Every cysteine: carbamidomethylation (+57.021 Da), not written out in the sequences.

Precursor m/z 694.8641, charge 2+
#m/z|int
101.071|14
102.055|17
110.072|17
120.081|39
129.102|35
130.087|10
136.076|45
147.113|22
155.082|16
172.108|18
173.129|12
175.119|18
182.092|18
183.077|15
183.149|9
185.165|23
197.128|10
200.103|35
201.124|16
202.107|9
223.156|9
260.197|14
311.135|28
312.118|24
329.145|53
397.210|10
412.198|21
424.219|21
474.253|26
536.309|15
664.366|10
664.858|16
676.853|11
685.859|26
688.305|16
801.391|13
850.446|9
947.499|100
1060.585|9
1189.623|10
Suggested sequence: QAEIPWQFELK (confidence 99%)
Chemical formula: C66H97N15O18
Theoretical neutral mass: 1387.7136 Da
Intensity explained: 74%
Backbone bonds with an ion: 8 of 10
From protein: Uncharacterized protein (Esi_0018_0041, D7FNH0)
Measured neutral mass: 1387.714 Da
Fragment annotation:
101.071 → a1
102.055 → imm. E
120.081 → imm. F
129.102 → y1-H2O
130.087 → y1-NH3
147.113 → y1
172.108 → a2
182.092 → b2-H2O
183.077 → b2-NH3
200.103 → b2
260.197 → y2
311.135 → b3-H2O
312.118 → b3-NH3
329.145 → b3
412.198 → int(PWQ)
424.219 → b4-H2O
474.253 → y7++
536.309 → y4
664.366 → y5
685.859 → prec-H2O++
688.305 → int(PWQFE)
801.391 → int(PWQFEL)
850.446 → y6
947.499 → y7
1060.585 → y8
1189.623 → y9

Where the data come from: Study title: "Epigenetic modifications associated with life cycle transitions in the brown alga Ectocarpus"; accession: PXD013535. The material is from Ectocarpus siliculosus. Experimental condition: strain: Ec32; material: histones from isolated nuclei; extract: acid-extracted histones, SDS-PAGE gel band, protease digest. Digest: trypsin. The fragmentation method was HCD, and the measurements were made on Q Exactive HF-X.